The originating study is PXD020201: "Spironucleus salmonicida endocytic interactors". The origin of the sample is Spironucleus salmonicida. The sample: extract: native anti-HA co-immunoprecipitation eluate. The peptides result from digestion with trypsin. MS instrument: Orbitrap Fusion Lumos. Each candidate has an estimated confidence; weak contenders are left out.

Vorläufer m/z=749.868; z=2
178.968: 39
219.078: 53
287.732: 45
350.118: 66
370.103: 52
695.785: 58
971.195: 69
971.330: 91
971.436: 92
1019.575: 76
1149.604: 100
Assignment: M(+15.99)AMMTSIITDLQK - low; or MAM(+15.99)MTSIITDLQK - very low
Too few site-determining ions to place the modification firmly.
What each peak is for the first candidate: 1149.604 -> y10+, 219.078 -> b2+, 350.118 -> b3+